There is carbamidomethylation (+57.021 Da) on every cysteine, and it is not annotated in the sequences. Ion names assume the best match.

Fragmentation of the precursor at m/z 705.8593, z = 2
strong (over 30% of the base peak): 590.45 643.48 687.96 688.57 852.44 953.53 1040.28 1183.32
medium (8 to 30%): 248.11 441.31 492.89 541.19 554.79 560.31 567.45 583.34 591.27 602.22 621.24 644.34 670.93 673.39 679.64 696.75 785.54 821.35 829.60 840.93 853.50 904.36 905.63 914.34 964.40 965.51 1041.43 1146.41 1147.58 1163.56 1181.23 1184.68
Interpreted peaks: 248.11 y2; 590.45 y5; 852.44 y7; 953.53 y8; 1040.28 y9; 1183.32 y10; 821.35 b7; 1163.56 b10; 441.31 b4-17; 541.19 b5-18; 904.36 b8-18; 1146.41 b10-17; 696.75 parent-18^2; 591.27 y5+i; 853.50 y7+i; 1041.43 y9+i; 1147.58 b10-17+i
Best candidate: LNE[Methyl]STFDTQITK
How sure: fairly confident, 90%
Chemical formula: C61H99N15O23 | Error: +0.2 ppm | Matched intensity: 44% | Backbone bonds with an ion: 6 of 11 | Protein: DNA-dependent protein kinase catalytic subunit (PRKDC, P78527) | Location: 1858-1869 | Taxon: Homo sapiens | Observed mass: 1409.704 Da | Residues the ladder does not order: L1-N2, F6-D7, T8-I10, T11-K12

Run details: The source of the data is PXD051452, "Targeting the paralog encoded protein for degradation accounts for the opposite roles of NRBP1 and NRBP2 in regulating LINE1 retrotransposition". Sample: Homo sapiens. Proteolysis was carried out with trypsin. MS2 resolution: low (0.5 m/z tolerance).